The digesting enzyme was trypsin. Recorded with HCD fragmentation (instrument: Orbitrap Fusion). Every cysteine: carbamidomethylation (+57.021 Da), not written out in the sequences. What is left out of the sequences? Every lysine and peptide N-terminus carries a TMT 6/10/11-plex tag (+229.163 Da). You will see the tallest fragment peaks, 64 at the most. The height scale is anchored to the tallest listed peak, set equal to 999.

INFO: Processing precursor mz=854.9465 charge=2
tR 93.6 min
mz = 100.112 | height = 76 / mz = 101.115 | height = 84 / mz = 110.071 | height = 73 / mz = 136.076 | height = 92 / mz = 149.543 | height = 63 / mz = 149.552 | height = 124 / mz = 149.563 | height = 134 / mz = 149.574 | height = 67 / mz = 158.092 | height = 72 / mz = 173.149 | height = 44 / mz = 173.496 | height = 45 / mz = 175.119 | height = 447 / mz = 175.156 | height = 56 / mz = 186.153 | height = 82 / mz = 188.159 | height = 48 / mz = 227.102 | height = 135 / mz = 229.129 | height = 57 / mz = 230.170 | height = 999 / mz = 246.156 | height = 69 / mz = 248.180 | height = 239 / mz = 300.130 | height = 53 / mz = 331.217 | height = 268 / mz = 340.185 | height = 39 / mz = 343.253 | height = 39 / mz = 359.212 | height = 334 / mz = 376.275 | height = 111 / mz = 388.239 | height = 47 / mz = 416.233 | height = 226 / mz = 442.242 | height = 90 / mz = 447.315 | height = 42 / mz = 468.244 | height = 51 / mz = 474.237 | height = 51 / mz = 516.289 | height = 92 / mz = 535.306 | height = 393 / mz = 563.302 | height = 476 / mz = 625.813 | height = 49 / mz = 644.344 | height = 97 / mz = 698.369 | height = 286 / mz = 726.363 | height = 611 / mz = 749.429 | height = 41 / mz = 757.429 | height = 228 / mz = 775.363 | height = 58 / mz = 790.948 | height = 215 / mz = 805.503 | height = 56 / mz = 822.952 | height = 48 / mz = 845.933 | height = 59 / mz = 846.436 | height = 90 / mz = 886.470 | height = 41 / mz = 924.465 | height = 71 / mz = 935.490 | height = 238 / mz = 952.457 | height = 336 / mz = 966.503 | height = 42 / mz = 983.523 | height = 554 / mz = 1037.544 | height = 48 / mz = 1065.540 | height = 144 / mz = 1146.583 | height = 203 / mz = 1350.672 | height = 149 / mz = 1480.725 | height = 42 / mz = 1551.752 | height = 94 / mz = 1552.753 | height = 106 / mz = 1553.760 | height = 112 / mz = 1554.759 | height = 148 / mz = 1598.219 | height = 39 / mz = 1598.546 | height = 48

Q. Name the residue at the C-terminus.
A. Arginine, i.e. R.

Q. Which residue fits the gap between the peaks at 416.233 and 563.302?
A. For a gap of 147.069, the match is phenylalanine (F), with residue mass 147.068.

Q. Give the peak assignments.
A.
y1 +R	175.119
y2 +A	246.156
y5 +GNV	516.289
y6 +Q	644.344
y7 +I	757.429
y8 +E	886.470
y9 +P	983.523
y10 +Y	1146.583
y12 +GF	1350.672
b1 +E	359.212
b2 +G	416.233
b3 +F	563.302
b4 +Y	726.363
b6 +PE	952.457
b7 +I	1065.540
y1-NH3	158.092
y2-NH3	229.129
y4-NH3	442.242
y9-NH3	966.503
a1	331.217
a2	388.239
a3	535.306
a4	698.369
a6	924.465
a7	1037.544
precursor-H2O++	845.933
precursor-NH3++	846.436
int PE	227.102
int QGN	300.130
int PEI	340.185
int PEIQ	468.244
Y immonium	136.076
whole tag	230.170

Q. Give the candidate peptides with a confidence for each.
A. EGFYPEIQGNVAR
How sure: near certain

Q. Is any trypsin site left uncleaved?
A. None were missed.

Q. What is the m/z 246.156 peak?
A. m/z 246.156 represents y2, namely the last 2 residues (AR), charge 1+.

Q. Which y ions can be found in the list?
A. y1, y2, y5, y6, y7, y8, y9, y10 and y12.

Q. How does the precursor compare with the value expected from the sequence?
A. The theoretical value, m/z 854.9464, yields a relative error of +0.1 ppm.